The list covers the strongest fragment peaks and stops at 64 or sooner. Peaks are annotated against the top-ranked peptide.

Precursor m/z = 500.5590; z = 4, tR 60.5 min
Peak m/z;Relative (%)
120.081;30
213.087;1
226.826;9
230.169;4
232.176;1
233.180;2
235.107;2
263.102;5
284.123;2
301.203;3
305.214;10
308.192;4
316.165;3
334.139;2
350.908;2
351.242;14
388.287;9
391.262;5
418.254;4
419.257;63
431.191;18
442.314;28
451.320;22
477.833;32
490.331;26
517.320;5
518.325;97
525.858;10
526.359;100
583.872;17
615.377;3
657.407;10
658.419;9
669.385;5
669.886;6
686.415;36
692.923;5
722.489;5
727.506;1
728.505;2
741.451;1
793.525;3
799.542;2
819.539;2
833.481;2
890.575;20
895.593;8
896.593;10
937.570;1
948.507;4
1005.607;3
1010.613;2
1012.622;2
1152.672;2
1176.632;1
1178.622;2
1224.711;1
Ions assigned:
mz,ion
451.320,y1 +K[TMTpro]
442.314,y2(2+) +K[TMTpro]
477.833,y3(2+) +A
526.359,y4(2+) +P
351.242,y4(3+)
583.872,y5(2+) +D
657.407,y6(2+) +F
692.923,y7(2+) +A
741.451,y8(2+) +P
419.257,b1 +[TMTpro]-N
518.325,b2 +V
615.377,b3 +P
686.415,b4 +A
833.481,b5 +F
948.507,b6 +D
669.385,b4-NH3
391.262,a1
490.331,a2
658.419,a4
213.087,DP internal
235.107,FD-CO internal
263.102,FD internal
284.123,DPA internal
316.165,PAF internal
334.139,AFD internal
431.191,PAFD internal
120.081,imm(F)
305.214,whole tag
Candidates:
  [TMTpro]-NVPAFDPAK[TMTpro]K[TMTpro] (confident)
Modified residues: a TMTpro tag on the N-terminus, a TMTpro tag on K9 and a TMTpro tag on K10; Precursor error: -0.7 ppm; Share of listed intensity explained: 81%; Bonds covered: 9 of 9; Taxon: Bdellovibrio bacteriovorus; Precursor neutral mass: 1998.207 Da; Stretches of unproven order: none

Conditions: Sample from Bdellovibrio bacteriovorus HD100. Proteolysis: trypsin. Spectrometer: Orbitrap Fusion Lumos.